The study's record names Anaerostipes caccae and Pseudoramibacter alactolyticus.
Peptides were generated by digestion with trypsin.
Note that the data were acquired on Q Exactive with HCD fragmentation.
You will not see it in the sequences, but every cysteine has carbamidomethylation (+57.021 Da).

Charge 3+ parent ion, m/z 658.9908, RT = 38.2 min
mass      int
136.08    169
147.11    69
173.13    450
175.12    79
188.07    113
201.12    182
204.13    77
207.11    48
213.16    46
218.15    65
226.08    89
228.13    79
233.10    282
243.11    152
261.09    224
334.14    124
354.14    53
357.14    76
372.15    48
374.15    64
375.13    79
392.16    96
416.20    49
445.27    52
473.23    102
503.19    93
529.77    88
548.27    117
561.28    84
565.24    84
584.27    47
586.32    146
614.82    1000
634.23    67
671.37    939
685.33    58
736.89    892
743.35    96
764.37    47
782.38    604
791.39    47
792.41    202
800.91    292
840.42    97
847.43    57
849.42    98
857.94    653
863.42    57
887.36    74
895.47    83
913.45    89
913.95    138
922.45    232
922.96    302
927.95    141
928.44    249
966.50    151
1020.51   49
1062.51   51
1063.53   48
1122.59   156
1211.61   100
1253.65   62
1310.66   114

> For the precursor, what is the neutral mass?
Evaluating 3 × (m/z − 1.00728) gives 1973.951 Da.

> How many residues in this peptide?
It contains 17 residues.

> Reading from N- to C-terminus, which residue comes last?
Arginine (R).

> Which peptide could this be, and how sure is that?
* MENQMLGLINAGEENRR (high, 99%)

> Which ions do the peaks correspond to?
175.12 → y1
228.13 → internal IN
233.10 → a2
243.11 → internal NQ
261.09 → b2
354.14 → internal ENQ-H2O
372.15 → internal ENQ
374.15 → internal NQM
375.13 → b3
445.27 → y3
473.23 → y8^2
503.19 → b4
529.77 → y9^2
586.32 → y10^2
614.82 → y11^2
634.23 → b5
671.37 → y12^2
736.89 → y13^2
743.35 → y6-NH3
792.41 → y14-NH3^2
800.91 → y14^2
849.42 → y15-NH3^2
857.94 → y15^2
913.45 → y16-H2O^2
913.95 → y16-NH3^2
922.45 → y16^2
922.96 → y16^2 13C
1211.61 → y11-NH3
Further peaks fit a co-eluting peptide: TVSTYLGMGVAIPHGTGDAK (3+, m/z 659.00): y1 147.11, b2 201.12, y2 218.15, y6 548.27, y7 685.33, y8 782.38, y9 895.47, y10 966.50, y12 1122.59, y14 1310.66